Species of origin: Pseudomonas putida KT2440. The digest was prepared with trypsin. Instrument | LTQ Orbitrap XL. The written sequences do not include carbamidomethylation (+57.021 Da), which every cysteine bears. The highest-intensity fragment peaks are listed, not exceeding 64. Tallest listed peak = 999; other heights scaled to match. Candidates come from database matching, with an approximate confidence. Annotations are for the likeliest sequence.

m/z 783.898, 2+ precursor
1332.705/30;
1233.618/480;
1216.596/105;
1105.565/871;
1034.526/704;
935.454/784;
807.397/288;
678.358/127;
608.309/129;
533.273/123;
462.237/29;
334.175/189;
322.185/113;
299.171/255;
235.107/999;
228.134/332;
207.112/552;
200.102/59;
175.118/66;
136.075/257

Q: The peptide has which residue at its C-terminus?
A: Arginine (R)

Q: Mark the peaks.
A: 136.08 [Imm-Y], 175.12 [y1], 200.10 [internal QA], 207.11 [a2], 228.13 [internal VQ], 235.11 [b2], 299.17 [internal VQA], 322.19 [y2], 334.18 [b3], 462.24 [b4], 533.27 [b5], 608.31 [y10-H2O^2], 678.36 [y5], 807.40 [y6], 935.45 [y7], 1034.53 [y8], 1105.57 [y9], 1216.60 [y10-NH3], 1233.62 [y10], 1332.71 [y11]

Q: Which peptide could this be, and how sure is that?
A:
#1 AYVQAVQENEIFR [confident]

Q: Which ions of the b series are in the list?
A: b2, b3, b4 and b5.